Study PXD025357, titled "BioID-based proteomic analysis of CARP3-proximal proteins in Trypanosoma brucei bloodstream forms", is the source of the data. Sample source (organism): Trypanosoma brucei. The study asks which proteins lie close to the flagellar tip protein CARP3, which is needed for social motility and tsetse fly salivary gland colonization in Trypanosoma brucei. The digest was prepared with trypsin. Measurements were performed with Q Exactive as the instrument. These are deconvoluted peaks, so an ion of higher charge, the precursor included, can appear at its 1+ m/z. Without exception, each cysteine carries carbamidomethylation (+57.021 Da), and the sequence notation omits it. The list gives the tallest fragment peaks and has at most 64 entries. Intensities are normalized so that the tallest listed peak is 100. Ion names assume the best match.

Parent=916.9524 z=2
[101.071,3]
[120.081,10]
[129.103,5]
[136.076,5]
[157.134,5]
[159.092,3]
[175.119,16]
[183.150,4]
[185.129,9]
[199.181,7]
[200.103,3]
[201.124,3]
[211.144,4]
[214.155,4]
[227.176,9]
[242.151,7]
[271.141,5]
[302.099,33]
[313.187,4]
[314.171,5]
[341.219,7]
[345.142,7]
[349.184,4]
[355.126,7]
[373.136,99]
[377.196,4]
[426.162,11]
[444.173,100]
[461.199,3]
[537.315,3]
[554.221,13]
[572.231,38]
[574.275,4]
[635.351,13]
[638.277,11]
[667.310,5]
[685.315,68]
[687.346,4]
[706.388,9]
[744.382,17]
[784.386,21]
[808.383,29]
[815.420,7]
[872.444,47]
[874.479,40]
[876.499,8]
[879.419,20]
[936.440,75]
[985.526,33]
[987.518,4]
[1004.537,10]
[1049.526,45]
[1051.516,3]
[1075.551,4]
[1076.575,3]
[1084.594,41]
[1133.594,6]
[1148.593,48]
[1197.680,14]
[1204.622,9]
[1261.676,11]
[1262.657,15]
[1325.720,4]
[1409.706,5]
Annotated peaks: 175.119 [y1], 377.196 [y3], 638.277 [y5], 808.383 [y7], 879.419 [y8], 936.440 [y9], 1049.526 [y10], 1148.593 [y11], 1261.676 [y12], 302.099 [b3], 373.136 [b4], 444.173 [b5], 572.231 [b6], 685.315 [b7], 784.386 [b8], 574.275 [y5-64], 744.382 [y7-64], 815.420 [y8-64], 872.444 [y9-64], 985.526 [y10-64], 1084.594 [y11-64], 1197.680 [y12-64], 355.126 [b4-18], 426.162 [b5-18], 554.221 [b6-18], 667.310 [b7-18], 345.142 [a4], 200.103 [internal AQ], 214.155 [internal QI-28], 242.151 [internal QI], 271.141 [internal AAQ], 313.187 [internal AQI], 341.219 [internal QIV], 101.071 [Q immonium]
Top candidate: (fo)-TGDAAQIVIGAGINM(ox)AMR (fairly confident)
Calculated mass: 1831.8921 Da
Matched intensity: 80%
Protein match: Bifunctional ligase/repressor BirA (birA, P06709)
Location: 195-212
Protein's organism: Escherichia coli
Measured neutral mass: 1831.890 Da
Order not shown by the fragments: T1-D3, G12-I13, N14-M15, A16-M17